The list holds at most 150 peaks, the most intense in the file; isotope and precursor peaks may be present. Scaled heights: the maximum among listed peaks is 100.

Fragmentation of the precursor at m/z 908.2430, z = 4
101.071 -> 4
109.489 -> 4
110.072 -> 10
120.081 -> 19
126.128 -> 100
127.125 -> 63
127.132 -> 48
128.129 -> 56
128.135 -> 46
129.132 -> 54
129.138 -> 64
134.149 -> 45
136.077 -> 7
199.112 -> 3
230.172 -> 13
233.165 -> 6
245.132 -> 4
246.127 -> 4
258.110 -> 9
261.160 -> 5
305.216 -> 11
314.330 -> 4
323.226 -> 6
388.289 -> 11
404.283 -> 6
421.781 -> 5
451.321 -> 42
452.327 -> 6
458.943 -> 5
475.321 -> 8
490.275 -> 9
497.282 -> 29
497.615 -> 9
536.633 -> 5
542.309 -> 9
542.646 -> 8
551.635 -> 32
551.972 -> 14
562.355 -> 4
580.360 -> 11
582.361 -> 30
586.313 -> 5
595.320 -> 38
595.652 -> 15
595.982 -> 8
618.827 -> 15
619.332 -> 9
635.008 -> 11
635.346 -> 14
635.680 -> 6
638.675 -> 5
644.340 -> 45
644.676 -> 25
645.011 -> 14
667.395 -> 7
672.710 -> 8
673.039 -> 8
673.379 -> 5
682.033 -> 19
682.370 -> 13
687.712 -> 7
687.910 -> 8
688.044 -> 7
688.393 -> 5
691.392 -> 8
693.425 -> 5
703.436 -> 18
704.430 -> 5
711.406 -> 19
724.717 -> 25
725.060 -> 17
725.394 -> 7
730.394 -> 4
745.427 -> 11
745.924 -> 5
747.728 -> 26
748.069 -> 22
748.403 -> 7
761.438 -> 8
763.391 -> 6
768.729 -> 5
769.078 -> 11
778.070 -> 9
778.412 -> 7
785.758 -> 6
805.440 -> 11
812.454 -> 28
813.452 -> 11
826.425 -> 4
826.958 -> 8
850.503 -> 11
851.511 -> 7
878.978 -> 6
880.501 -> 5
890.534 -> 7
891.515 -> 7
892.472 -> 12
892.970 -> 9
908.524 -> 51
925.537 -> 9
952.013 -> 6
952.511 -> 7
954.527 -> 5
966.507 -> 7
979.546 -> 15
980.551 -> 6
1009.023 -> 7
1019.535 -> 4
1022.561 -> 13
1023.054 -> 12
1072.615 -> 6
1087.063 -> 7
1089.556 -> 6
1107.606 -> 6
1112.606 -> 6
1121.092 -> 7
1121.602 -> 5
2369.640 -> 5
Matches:
* (tmtpro)-AVSENHK(tmtpro)DYMFLQC(cam)ILFITEMK(tmtpro) [0.99]
Mods: a TMTpro tag on the N-terminus, a TMTpro tag on K7, carbamidomethylation on C14 and a TMTpro tag on K22 | Precursor error: +4.2 ppm | Matched intensity: 66% | Bonds covered: 18 of 21 | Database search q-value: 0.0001 | Neutral mass: 3628.943 Da | Residues the ladder does not order: A1-V2, H6-K7
What each peak is: reporter ion 126.128; reporter ion 129.138; reporter ion 127.125; reporter ion 128.129; reporter ion 129.132; reporter ion 127.132; reporter ion 128.135; b(11)^3+ 644.340; reporter ion 134.149; y(1) 451.321; b(10)^3+ 595.320; b(9)^3+ 551.635; y(2) 582.361; b(8)^3+ 497.282; y(4) 812.454; b(11)^3+ 13C 644.676; b(13)^3+ 724.717; y(3) 711.406; b(12)^3+ 682.033; F immonium 120.081; b(10)^3+ 13C 595.652; b(11)^3+ 13C2 645.011; b(9)^3+ 13C 551.972; b(12)^3+ 13C 682.370; b(12)^2+ 1022.561; b(10)^2+ 892.472; b(12)^2+ 13C 1023.054; intact tag 305.216; b(8)^2+ 745.427; internal ENHK(tmtpro) 813.452; b(5) 805.440; H immonium 110.072; b(8)^3+ 13C 497.615; b(10)^2+ 13C 892.970; b(14)^3+ 778.070; y(5) 925.537; b(4) 691.392; b(10)^3+ 13C2 595.982; b(2) 475.321; b(7)^2+ 687.910; b(9)^2+ 826.958; Y immonium 136.077; y(6) 1072.615; y(1) 13C 452.327; internal FL-CO 233.165; internal FL 261.160; b(7)^3+ 458.943; b(8)^2+ 13C 745.924; Q immonium 101.071; b(3) 562.355

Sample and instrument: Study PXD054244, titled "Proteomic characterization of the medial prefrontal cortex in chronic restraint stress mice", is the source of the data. Sample source (organism): Mus musculus. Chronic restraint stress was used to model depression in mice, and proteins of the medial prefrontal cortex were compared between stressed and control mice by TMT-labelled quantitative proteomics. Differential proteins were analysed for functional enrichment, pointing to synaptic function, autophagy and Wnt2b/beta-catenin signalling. The sample: material: medial prefrontal cortex. Protein cleavage by trypsin. Instrument used: Orbitrap Fusion Lumos.